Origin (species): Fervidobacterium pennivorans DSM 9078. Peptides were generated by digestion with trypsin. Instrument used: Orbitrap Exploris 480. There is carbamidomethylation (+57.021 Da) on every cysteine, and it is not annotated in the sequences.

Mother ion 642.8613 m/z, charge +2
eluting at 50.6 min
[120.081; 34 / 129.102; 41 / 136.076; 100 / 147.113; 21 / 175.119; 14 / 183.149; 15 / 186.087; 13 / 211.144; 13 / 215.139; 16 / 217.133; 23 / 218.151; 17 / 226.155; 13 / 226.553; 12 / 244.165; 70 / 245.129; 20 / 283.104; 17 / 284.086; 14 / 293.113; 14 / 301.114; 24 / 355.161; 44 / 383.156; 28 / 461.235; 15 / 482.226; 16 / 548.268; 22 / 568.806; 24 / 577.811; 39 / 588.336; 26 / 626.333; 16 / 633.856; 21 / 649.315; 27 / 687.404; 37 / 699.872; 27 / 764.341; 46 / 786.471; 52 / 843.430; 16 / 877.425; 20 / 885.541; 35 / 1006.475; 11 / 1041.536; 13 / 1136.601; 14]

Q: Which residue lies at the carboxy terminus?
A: Lysine, K.

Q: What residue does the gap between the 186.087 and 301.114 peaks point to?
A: Gap: 115.027 | Match: aspartate (D) | Residue mass: 115.027

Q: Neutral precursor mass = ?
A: The neutral mass is 1283.708 Da, from (m/z − 1.00728) × 2.

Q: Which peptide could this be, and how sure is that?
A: QGDVVVVSGSLPK (99%)

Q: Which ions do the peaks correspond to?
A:
y1+	147.113
y2+	244.165
y6+	588.336
y7+	687.404
y8+	786.471
y9+	885.541
b2+	186.087
b3+	301.114
y1-H2O+	129.102
y2-H2O+	226.155
b3-H2O+	283.104
b3-NH3+	284.086
b4-NH3+	383.156
b5-NH3+	482.226
parent-H2O++	633.856

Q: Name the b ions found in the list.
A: b2 and b3.

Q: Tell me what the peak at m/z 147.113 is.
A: The ion at m/z 147.113 is y1+, corresponding to the last residue (K), charge 1+.